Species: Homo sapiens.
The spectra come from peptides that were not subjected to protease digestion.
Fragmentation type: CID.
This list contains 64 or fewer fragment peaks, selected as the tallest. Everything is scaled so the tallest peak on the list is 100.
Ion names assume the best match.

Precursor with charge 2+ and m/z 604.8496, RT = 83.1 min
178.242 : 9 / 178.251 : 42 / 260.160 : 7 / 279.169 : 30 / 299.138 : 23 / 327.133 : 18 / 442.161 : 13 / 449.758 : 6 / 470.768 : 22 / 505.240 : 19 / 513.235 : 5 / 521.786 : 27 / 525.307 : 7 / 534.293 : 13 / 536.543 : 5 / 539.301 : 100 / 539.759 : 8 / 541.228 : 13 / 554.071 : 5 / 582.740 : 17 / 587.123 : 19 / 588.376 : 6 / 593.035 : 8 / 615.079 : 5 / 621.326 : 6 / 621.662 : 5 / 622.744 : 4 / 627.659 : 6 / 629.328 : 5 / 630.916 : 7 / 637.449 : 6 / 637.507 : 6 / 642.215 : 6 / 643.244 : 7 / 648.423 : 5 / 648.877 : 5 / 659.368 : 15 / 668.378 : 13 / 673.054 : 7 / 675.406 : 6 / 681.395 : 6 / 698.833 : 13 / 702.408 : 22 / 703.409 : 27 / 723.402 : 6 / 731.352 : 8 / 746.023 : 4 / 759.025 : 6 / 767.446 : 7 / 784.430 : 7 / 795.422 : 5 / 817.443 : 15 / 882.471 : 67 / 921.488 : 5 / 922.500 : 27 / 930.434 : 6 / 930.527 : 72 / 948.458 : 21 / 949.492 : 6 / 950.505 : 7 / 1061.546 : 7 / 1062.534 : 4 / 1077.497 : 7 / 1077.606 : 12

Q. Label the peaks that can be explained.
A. {"279.169": "y2 +FL", "588.376": "y5 +PVL", "675.406": "y6 +S", "534.293": "b4", "621.326": "b5 +S", "817.443": "b7 +PV", "930.527": "b8 +L", "1077.606": "b9 +F", "539.301": "b9 2+"}

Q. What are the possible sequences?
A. KYIESPVLFL, probability 99%
Probable co-eluting peptide: YYDVKFNFL, charge 2, m/z 604.80; its peaks: b2 327.133, b3 442.161, b4 541.228, y5 668.378, y6 767.446, y7 882.471, b7 930.434, b8 1077.497